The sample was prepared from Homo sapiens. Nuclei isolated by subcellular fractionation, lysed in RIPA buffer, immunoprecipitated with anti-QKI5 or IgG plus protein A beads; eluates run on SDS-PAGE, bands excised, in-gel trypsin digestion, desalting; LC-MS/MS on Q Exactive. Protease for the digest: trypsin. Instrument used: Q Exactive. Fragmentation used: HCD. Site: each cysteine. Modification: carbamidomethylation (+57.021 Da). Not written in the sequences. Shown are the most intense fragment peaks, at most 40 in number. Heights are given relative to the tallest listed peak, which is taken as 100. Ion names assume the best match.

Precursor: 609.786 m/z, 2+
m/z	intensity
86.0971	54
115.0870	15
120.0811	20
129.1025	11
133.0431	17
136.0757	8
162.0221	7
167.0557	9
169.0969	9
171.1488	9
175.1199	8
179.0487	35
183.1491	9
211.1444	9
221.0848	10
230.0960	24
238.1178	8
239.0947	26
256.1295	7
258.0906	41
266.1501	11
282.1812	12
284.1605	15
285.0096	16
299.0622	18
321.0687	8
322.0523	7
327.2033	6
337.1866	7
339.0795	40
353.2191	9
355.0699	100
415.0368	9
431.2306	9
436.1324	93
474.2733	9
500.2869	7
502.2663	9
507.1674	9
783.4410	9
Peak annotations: y1 +C 179.05, y2 +C 339.08, y3 +P 436.13, y4 +A 507.17, b2 +AP 169.10, b3 +S 256.13, b5 +VF 502.27, b8 +PLA 783.44, y2-H2O 321.07, b3-H2O 238.12, b4-H2O 337.19, a5 474.27, int. PL-CO 183.15, int. PL 211.14, int. PC-CO 230.10, int. PC 258.09, int. PSV-H2O 266.15, int. PLA 282.18, int. PSV 284.16, int. PSVF 431.23, Imm-L/I 86.10, Imm-F 120.08, Imm-C(cam) 133.04
Ranked matches:
1. APSVFPLAPCC	confident
Mods: only the fixed ones
Formula: C54H83N13O15S2
Theoretical neutral mass: 1217.5573 Da
Bonds covered: 7 of 10
Cleavage: one end was not made by the enzyme